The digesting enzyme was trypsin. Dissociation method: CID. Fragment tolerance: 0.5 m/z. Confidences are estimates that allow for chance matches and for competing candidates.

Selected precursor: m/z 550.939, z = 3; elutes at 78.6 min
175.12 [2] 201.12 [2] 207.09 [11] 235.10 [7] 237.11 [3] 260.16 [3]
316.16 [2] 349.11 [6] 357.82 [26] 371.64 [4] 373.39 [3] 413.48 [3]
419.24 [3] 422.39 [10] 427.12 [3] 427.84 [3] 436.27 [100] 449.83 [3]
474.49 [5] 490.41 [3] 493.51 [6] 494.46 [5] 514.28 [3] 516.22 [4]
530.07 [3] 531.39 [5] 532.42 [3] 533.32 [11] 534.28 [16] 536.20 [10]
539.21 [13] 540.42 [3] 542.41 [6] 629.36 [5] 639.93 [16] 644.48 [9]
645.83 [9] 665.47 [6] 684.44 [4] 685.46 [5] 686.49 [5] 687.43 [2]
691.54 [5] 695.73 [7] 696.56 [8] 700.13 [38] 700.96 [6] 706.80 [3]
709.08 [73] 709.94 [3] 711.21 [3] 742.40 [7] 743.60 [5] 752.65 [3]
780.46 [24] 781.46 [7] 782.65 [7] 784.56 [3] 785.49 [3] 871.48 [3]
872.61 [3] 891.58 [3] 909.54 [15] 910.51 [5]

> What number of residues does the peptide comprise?
13 residues long.

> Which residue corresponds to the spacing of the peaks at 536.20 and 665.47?
The gap equals 129.27 and corresponds to glutamate (E), which has a residue mass of 129.04.

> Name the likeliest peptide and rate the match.
SFEHQIEDEYLLK
Probability correct: 0.99

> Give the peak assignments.
436.27 [b7 2+], 709.08 [y11 2+], 700.13 [y11-H2O 2+], 780.46 [y6], 639.93 [b10 2+], 909.54 [y7], 207.09 [a2], 536.20 [y4], 644.48 [y10 2+], 781.46 [y6 13C], 235.10 [b2], 742.40 [b6], 665.47 [y5], 910.51 [y7 13C], 629.36 [b5], 871.48 [b7], 260.16 [y2], 373.39 [y3]

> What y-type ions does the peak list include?
y2, y3, y4, y5, y6, y7, y10 and y11.

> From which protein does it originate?
Deoxynucleoside kinase (NWMN_0519, A0A0H3KB53), residues 155 to 167.